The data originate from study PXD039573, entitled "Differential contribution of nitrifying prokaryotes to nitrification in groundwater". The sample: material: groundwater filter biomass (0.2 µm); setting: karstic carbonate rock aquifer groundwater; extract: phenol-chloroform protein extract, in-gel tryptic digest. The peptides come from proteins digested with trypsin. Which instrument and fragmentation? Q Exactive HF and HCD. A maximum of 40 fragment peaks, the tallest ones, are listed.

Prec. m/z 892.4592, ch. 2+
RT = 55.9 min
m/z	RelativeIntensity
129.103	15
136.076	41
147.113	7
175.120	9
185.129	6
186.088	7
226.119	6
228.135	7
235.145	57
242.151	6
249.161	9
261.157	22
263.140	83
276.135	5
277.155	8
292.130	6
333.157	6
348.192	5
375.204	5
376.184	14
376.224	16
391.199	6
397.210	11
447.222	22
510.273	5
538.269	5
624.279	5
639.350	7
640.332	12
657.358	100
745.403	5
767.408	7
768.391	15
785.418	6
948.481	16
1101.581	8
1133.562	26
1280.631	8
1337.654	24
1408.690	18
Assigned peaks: 147.113 (y1); 261.157 (y2); 376.184 (y3); 447.222 (y4); 657.358 (y6); 785.418 (y7); 948.481 (y8); 1133.562 (y10); 1280.631 (y11); 1337.654 (y12); 1408.690 (y13); 263.140 (b2); 376.224 (b3); 129.103 (y1-H2O); 639.350 (y6-H2O); 640.332 (y6-NH3); 767.408 (y7-H2O); 768.391 (y7-NH3); 235.145 (a2); 185.129 (internal-LA); 186.088 (internal-GQ); 226.119 (internal-QP); 242.151 (internal-LAG); 249.161 (internal-YL-CO); 276.135 (internal-AGF); 277.155 (internal-YL); 292.130 (internal-QY); 333.157 (internal-FGQ); 348.192 (internal-YLA); 397.210 (internal-PIAD); 136.076 (immonium Y)
Candidates:
1) VYLAGFGQYQPIADNK [very strong]
Modified residues: none
Calculated monoisotopic mass: 1782.8941 Da
Precursor mass error: +5.5 ppm
Matched intensity: 92%
Bonds covered: 12 of 15
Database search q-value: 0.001
Residues whose order the peaks leave open: V1-Y2, G7-Q8, P11-I12